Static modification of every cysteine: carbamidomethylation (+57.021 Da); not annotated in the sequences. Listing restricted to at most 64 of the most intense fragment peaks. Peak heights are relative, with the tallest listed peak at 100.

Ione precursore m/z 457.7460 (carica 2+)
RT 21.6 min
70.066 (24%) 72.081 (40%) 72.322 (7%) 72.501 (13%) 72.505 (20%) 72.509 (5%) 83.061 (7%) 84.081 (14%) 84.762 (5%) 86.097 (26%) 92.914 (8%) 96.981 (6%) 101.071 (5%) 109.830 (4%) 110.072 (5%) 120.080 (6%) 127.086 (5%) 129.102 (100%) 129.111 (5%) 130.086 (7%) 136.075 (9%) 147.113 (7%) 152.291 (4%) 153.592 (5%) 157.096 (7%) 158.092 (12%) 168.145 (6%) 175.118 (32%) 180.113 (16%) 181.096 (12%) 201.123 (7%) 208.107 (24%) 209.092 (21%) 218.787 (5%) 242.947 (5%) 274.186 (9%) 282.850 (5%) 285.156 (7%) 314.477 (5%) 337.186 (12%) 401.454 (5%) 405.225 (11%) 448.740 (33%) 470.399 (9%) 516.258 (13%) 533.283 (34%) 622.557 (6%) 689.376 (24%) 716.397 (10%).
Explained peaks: GV-CO internal at 129.102; imm V at 72.081; y_4 at 533.283; prec-H2O++ at 448.740; y_1 at 175.118; imm P at 70.066; y_6 at 689.376; b_2-H2O at 208.107; b_2-NH3 at 209.092; y_4-NH3 at 516.258; y_1-NH3 at 158.092; y_3 at 405.225; y_2 at 274.186; GV internal at 157.096; GVQ internal at 285.156; a_1 at 101.071; imm R at 129.111
Candidate sequences:
1. QPGVQMVR (prob. 0.99)
Molecular formula: C38H67N13O11S
Monoisotopic mass: 913.4804 Da
Explained intensity: 60%
Bond coverage: 5 of 7
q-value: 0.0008
Taxon: Nitrospira moscoviensis
Measured neutral mass: 913.477 Da

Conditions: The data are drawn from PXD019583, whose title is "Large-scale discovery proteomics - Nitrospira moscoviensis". The biological source of the sample is Nitrospira moscoviensis. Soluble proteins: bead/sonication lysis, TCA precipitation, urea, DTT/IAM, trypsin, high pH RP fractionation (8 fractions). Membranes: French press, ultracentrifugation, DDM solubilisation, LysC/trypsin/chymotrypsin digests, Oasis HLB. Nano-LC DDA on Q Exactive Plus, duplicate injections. The sample: run type: fraction series; strain: M-1; genome: NZ_CP011801.1; material: cells; medium: NOB mineral salts medium with nitrite; setting: membrane bioreactor, steady state; extract: soluble protein fraction, high pH reversed-phase fractionated; fraction: high pH fraction 8. Protein cleavage by trypsin.